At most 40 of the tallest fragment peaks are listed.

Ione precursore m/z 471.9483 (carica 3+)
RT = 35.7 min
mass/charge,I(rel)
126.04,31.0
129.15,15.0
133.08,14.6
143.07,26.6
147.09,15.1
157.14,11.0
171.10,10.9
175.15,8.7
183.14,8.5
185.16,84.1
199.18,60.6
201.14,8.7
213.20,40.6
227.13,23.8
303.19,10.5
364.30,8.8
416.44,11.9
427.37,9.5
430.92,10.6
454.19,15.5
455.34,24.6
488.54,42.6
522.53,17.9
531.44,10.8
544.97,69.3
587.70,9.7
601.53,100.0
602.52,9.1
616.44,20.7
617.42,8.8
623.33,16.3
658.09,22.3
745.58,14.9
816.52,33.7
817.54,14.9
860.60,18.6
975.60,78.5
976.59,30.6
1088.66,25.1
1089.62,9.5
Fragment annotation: 129.15: y1-H2O; 147.09: y1; 185.16: a2; 213.20: b2; 303.19: y2; 416.44: y3; 430.92: y7(2+); 488.54: y8(2+); 544.97: y9(2+); 601.53: y10(2+); 616.44: y5; 617.42: y5+i; 658.09: y11(2+); 745.58: y6; 860.60: y7; 975.60: y8; 976.59: y8+i; 1088.66: y9; 1089.62: y9+i
Shortlist: {"VLIIDDESIIRK": "99%"}
Theoretical neutral mass: 1412.8239 Da
Error: -0.6 ppm
Intensity explained: 63%
Bond coverage: 10 of 11

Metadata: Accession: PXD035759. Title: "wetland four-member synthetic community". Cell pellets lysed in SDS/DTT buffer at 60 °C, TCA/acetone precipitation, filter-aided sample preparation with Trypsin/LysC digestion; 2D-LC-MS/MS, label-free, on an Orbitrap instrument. Sample conditions: organism: Ruminiclostridium cellulolyticum + Desulfovibrio vulgaris + Methanospirillum hungatei + Methanosaeta concilii; strain: H10 + Hildenborough + JF-1 + GP6; material: cells (quad-culture cell pellet); medium: modified VM medium with 10 g/L cellulose. Enzyme: trypsin. Mass spectrometer: LTQ Orbitrap Elite. Fragmentation method: HCD. Fragment masses are of low resolution, good to about 0.5 m/z.